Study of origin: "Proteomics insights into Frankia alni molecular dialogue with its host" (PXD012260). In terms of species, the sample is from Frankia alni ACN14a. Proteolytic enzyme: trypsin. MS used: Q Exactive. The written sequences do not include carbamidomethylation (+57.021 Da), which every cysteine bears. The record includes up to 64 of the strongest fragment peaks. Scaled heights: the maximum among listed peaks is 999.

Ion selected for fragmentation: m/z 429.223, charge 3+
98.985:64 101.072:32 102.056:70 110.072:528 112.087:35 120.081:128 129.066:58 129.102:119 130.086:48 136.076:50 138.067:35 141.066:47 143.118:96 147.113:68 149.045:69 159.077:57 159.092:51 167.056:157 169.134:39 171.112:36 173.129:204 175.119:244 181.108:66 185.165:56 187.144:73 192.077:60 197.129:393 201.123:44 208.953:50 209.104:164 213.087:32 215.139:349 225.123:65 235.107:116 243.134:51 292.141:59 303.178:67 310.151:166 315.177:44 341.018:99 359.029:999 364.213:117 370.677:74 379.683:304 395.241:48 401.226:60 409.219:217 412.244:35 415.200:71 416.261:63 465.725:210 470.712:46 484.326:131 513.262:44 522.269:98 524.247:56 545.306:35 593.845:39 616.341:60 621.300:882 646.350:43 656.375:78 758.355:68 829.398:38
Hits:
  ELLTAHPDYAR [near certain, 99%]
Mods: none; Chemical formula: C57H88N16O18; Bond coverage: 8 of 10; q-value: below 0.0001; From protein: Leucine--tRNA ligase (leuS, Q0RCJ1); Location: 1036-1046; Protein's organism: Frankia alni
Assigned peaks:
  102.056 a1+
  110.072 immonium H
  112.087 immonium R-NH3
  136.076 immonium Y
  175.119 y1+
  181.108 int AH-CO
  209.104 int AH
  213.087 int PD
  215.139 a2+
  225.123 b2-H2O+
  235.107 int YA
  243.134 b2+
  292.141 int TAH-H2O
  310.151 int TAH
  370.677 y6-H2O++
  379.683 y6++
  409.219 y3+
  415.200 y7++
  465.725 y8++
  513.262 y9-H2O++
  522.269 y9++
  524.247 y4+
  621.300 y5+
  758.355 y6+
  829.398 y7+